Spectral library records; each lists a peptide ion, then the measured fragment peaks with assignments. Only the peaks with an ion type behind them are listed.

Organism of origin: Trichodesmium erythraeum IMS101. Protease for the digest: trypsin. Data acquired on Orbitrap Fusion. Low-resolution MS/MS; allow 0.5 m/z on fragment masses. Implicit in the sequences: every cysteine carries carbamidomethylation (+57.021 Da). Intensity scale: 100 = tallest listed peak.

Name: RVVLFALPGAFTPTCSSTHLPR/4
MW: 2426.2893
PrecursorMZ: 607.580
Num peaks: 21
129.0 19 a1 or b2++
175.1 29 y1
272.2 42 y2
367.1 14 y3-H2O
385.2 23 y3
468.2 30 b4
522.4 19 y4
578.3 34 y10++
615.4 35 b5
616.4 14 b5 13C
628.8 13 y11++
658.3 50 a6
686.4 100 b6
771.5 74 a7
797.3 17 y7
799.5 89 b7
814.8 29 y15++
957.4 13 y8
1058.4 20 y9
1155.5 85 y10
1156.5 69 y10 13C
Confidence in the match: near certain

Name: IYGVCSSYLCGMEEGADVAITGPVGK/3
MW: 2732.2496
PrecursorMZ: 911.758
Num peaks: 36
136.2 18 imm(Y)
204.2 34 y2
249.1 13 a2
259.2 12 b2-H2O
277.2 16 b2
286.2 9 y3-NH3
334.2 22 b3
336.2 13 y7++
400.3 50 y4
401.3 12 y4 13C
433.2 12 b4
457.3 82 y5
458.3 24 y5 13C
540.3 10 y6-H2O
558.3 100 y6
559.3 38 y6 13C
565.3 9 a5
593.3 13 b5
671.4 50 y7
672.3 22 y7 13C
742.4 94 y8
743.4 46 y8 13C
749.3 10 b7-H2O
767.3 11 b7
841.5 29 y9
842.5 16 y9 13C
956.5 36 y10
957.5 22 y10 13C
1027.6 14 y11
1028.5 9 y11 13C
1043.4 12 b9
1084.5 41 y12
1085.5 28 y12 13C
1213.6 17 y13
1260.5 15 b11
1261.5 15 b11 13C
Confidence in the match: near certain

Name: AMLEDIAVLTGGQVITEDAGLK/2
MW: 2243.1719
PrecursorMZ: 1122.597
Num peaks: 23
175.0 30 a2
203.0 30 b2
316.1 31 b3
317.2 29 y3
388.3 48 y4
445.2 31 b4
503.2 49 y5
542.2 30 b5-H2O
560.2 43 b5
632.2 29 y6
673.3 41 b6
716.3 46 a7 or y7-NH3
733.4 100 y7
734.4 32 y7 13C
744.3 39 b7
846.4 71 y8
945.5 25 y9
1187.6 53 y12
1288.6 60 y13
1289.6 30 y13 13C
1401.6 30 y14
1612.8 70 b16
1613.8 79 b16 13C
Confidence in the match: near certain

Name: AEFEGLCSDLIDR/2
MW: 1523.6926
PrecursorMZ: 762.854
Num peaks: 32
173.1 24 a2
175.1 26 y1
183.2 5 b2-H2O
201.1 44 b2
273.1 4 y2-NH3
290.1 13 y2
330.2 4 b3-H2O
348.1 11 b3
403.2 11 y3
404.2 4 y3 13C
449.2 3 a4
516.3 41 y4
517.4 11 y4 13C
534.2 4 b5
589.2 3 y10++
631.3 15 y5
632.3 3 y5 13C
718.3 43 y6
719.3 12 y6 13C
860.4 3 y7-H2O
861.3 7 y7-NH3
862.4 3 y7-NH3 13C
878.4 93 y7
991.4 19 y8
992.4 11 y8 13C
1031.5 4 y9-NH3
1048.4 100 y9
1159.5 9 y10-H2O
1177.5 35 y10
1178.5 20 y10 13C
1324.6 14 y11
1325.6 8 y11 13C
Confidence in the match: near certain

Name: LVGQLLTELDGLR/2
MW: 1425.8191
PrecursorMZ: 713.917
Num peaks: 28
157.1 5 y1-H2O
175.1 8 y1
185.1 53 a2
213.1 22 b2
345.1 62 y3
370.2 6 a4
398.3 13 b4
460.3 6 y4
483.2 8 a5
511.2 5 b5
573.3 25 y5
702.3 21 y6
703.3 8 y6 13C
785.4 5 y7-H2O
803.4 89 y7
804.3 26 y7 13C
899.4 7 y8-NH3
900.5 4 y8-NH3 13C
916.5 100 y8
917.4 33 y8 13C
1029.5 42 y9
1030.5 33 y9 13C
1140.5 5 y10-NH3
1157.6 6 y10
1158.6 6 y10 13C
1197.6 10 y11-NH3
1214.7 70 y11
1215.7 43 y11 13C
Confidence in the match: near certain